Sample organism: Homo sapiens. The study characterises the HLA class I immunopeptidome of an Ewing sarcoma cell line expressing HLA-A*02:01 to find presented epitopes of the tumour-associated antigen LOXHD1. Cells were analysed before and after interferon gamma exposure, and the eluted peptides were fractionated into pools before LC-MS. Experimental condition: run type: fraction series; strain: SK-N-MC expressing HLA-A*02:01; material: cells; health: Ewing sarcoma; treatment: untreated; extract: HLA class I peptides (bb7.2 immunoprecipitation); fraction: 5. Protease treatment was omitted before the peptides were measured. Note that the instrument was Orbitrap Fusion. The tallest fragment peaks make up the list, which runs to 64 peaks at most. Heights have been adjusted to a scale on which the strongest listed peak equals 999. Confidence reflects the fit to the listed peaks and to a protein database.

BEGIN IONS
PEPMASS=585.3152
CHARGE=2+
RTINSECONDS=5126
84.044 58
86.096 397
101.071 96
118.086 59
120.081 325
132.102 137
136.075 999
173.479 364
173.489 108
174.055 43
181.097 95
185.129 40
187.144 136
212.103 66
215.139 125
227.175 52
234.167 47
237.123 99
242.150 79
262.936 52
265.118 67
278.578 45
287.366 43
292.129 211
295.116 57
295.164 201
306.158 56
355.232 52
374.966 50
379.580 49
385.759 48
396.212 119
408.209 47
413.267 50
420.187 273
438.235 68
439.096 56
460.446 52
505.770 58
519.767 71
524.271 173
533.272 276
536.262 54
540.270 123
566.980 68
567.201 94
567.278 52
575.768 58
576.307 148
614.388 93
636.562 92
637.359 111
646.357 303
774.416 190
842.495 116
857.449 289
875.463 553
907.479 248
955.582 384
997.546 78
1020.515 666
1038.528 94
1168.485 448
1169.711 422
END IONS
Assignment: YQQIIQTYL (99%)
Mods: none; Molecular formula: C55H84N12O16; Calculated mass: 1168.6128 Da; Precursor error: +2.6 ppm; Explained intensity: 55%; Bond coverage: 7 of 8; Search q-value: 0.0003; Precursor neutral mass: 1168.616 Da; Residues whose order the peaks leave open: Y1-Q2
Annotation: 84.044 -> immonium Q-17, 86.096 -> immonium L/I, 101.071 -> immonium Q, 132.102 -> y1, 136.075 -> immonium Y, 227.175 -> internal II, 237.123 -> internal TY-28, 242.150 -> internal QI, 265.118 -> internal TY, 292.129 -> b2, 295.164 -> y2, 355.232 -> internal QII, 396.212 -> y3, 420.187 -> b3, 524.271 -> y4, 533.272 -> b4, 576.307 -> precursor-18^2+, 637.359 -> y5, 646.357 -> b5, 774.416 -> b6, 857.449 -> b7-18, 875.463 -> b7, 1020.515 -> b8-18, 1038.528 -> b8